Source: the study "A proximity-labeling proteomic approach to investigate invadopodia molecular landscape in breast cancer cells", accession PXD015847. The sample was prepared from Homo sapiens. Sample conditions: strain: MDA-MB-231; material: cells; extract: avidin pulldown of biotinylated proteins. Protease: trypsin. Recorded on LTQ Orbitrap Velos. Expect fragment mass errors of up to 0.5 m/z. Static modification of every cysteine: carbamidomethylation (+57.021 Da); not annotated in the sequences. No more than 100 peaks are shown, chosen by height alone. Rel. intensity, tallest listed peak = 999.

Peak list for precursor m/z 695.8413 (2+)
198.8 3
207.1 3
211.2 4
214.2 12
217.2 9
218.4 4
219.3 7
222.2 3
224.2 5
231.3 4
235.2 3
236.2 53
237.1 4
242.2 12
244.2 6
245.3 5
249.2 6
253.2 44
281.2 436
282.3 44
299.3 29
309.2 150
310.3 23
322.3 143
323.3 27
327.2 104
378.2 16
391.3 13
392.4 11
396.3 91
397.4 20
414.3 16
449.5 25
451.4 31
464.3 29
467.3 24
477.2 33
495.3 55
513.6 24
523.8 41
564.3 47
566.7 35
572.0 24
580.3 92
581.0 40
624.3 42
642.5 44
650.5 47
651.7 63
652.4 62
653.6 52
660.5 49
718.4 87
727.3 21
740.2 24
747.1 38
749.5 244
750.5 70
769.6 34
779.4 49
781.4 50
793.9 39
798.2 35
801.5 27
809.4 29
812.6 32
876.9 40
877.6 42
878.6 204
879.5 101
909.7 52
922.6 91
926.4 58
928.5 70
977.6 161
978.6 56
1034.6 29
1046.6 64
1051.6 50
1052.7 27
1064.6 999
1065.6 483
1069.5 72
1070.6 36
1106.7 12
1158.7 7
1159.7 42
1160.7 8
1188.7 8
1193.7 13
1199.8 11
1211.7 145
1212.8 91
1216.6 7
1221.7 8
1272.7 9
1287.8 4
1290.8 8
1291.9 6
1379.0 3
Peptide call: WVQTHPSSASYK [85%]
Modified residues: none; Calculated monoisotopic mass: 1389.6677 Da; Precursor mass error: +0.2 ppm; Share of listed intensity explained: 37%; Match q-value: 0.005; Precursor neutral mass: 1389.668 Da; Order not fixed by the main ion series: W1-Q3, T4-P6, S7-K12
Assignments:
396.3 b3-18
451.4 y4-17
642.5 y6
749.5 b6
750.5 b6+i
977.6 y9
978.6 y9+i
1064.6 b10-17
1065.6 b10-17+i